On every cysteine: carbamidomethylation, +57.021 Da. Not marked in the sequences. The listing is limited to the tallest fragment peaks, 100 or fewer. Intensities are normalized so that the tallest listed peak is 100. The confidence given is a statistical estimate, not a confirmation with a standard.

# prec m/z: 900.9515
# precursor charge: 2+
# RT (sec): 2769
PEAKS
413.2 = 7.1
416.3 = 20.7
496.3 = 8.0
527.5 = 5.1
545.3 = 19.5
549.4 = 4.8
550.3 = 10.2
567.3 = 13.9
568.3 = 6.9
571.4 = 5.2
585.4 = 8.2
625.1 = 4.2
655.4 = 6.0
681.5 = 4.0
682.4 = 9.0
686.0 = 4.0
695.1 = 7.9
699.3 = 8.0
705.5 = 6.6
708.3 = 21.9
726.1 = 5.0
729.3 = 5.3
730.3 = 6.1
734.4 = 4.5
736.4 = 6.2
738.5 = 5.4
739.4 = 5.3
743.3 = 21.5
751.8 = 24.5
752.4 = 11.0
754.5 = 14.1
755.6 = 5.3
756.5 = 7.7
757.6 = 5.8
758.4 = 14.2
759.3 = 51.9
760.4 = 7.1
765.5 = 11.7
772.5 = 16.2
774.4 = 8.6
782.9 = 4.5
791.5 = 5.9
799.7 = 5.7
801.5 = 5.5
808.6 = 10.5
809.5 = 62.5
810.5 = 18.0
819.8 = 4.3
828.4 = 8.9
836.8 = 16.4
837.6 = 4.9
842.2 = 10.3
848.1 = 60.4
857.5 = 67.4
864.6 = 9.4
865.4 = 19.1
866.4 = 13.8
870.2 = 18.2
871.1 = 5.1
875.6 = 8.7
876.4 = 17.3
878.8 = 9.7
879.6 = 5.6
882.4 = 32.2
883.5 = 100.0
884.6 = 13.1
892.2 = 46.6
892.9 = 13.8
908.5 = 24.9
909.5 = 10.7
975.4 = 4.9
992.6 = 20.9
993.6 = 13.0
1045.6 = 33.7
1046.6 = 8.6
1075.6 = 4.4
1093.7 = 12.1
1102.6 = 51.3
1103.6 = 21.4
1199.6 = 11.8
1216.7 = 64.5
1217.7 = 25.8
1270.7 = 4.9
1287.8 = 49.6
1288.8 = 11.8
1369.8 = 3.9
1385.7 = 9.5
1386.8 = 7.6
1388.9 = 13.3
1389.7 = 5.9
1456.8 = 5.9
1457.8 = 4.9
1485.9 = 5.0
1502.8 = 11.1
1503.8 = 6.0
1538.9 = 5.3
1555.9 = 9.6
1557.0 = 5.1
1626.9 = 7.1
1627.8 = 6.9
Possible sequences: no reliable match
Measured neutral mass: 1799.888 Da

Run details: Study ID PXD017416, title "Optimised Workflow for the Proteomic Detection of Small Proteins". organism=Bacillus subtilis subsp. subtilis str. 168. The peptides result from digestion with trypsin. Fragmentation | CID. Fragments were measured at unit resolution, so match them within 0.5 m/z.